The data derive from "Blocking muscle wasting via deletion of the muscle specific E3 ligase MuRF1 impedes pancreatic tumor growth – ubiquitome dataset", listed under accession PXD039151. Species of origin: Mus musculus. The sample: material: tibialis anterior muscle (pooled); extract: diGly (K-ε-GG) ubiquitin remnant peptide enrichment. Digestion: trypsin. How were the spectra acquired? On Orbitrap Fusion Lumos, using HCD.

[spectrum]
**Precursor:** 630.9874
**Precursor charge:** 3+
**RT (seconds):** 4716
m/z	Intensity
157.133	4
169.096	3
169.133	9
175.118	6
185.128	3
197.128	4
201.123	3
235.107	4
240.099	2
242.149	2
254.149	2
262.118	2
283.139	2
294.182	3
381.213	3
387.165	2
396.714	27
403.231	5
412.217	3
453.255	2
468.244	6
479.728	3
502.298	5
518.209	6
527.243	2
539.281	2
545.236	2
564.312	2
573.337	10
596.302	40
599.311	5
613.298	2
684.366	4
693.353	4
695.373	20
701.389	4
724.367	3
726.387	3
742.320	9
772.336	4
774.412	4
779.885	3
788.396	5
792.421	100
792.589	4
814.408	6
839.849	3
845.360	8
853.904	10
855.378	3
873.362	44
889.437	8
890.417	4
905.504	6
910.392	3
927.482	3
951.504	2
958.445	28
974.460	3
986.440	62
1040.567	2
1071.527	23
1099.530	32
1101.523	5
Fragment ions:
  157.133 a2
  169.133 internal PV-CO
  185.128 b2
  197.128 internal PV
  235.107 internal SF
  254.149 internal PVG
  294.182 y2
  381.213 y3
  396.714 y8²⁺
  412.217 internal PVGAS
  453.255 y9²⁺
  468.244 y4
  539.281 y5
  596.302 y6
  695.373 y7
  724.367 y13²⁺
  742.320 b6
  774.412 y8-H2O
  779.885 y14-NH3²⁺
  788.396 y14²⁺
  792.421 y8
  845.360 a7
  853.904 y15²⁺
  873.362 b7
  889.437 y16²⁺
  905.504 y9
  958.445 a8
  986.440 b8
  1071.527 a9
  1099.530 b9
Leading candidate: LAMQEFMILPVGASSFK + a sodium ion in place of a proton (+21.982 Da) (site open)
Confidence in the match: very likely, 90%